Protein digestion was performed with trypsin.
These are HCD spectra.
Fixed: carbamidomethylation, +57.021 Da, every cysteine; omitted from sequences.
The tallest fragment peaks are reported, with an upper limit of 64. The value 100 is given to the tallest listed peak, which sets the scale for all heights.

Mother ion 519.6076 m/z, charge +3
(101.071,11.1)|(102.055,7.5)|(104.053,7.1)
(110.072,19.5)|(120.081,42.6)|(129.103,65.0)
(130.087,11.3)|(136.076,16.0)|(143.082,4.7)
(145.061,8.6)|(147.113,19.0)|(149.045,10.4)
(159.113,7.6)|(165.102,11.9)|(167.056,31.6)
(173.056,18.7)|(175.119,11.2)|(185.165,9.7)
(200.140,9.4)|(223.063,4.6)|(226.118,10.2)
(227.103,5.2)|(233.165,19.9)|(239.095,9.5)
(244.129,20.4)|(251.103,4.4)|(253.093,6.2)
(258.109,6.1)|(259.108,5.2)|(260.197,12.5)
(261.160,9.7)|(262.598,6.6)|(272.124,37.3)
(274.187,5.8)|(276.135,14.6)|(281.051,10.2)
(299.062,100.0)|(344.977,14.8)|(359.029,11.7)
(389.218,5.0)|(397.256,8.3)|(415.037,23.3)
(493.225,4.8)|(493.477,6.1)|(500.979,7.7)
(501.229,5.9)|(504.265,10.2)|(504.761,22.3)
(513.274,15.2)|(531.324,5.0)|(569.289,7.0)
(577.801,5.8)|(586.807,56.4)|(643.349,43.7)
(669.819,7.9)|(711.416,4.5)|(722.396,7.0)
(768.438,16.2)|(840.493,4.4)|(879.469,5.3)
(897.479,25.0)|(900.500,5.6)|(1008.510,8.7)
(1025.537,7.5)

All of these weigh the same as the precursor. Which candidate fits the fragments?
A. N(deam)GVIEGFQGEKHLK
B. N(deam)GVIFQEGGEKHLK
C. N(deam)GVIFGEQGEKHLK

B fits best.

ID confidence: confident
Annotated peaks: 101.071 immonium Q; 102.055 immonium E; 110.072 immonium H; 120.081 immonium F; 129.103 y1-H2O; 130.087 y1-NH3; 145.061 a2; 147.113 y1; 173.056 b2; 233.165 IF-CO internal; 244.129 a3; 258.109 QE internal; 260.197 y2; 261.160 IF internal; 272.124 b3; 276.135 FQ internal; 389.218 IFQ internal; 397.256 y3; 504.265 y9-H2O(2+); 504.761 y9-NH3(2+); 513.274 y9(2+); 577.801 y10-H2O(2+); 586.807 y10(2+); 643.349 y11(2+); 711.416 y6; 768.438 y7; 879.469 y8-H2O; 897.479 y8; 1008.510 y9-NH3; 1025.537 y9